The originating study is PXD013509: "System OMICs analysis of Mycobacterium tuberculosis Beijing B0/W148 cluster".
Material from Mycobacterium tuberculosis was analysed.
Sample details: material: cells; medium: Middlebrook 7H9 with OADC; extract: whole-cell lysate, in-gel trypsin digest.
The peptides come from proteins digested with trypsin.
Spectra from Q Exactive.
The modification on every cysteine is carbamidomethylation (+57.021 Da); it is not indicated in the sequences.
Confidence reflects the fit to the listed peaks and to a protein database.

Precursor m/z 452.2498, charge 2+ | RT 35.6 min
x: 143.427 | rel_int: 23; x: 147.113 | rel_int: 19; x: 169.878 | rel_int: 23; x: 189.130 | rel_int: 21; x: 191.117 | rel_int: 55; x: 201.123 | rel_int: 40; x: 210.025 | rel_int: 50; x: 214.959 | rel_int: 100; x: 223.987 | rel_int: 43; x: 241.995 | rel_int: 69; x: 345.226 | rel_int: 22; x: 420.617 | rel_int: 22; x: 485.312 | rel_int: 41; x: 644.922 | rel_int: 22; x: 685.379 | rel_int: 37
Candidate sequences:
1. AFAEPAGIK - 0.90
Calculated monoisotopic mass: 902.4862 Da | Share of listed intensity explained: 26% | Cleavages seen: 3 of 8 | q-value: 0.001 | Residues the ladder does not order: A1-F2, A3-E4, P5-I8
Assignments: y1 = 147.11, a2 = 191.12, y5 = 485.31, y7 = 685.38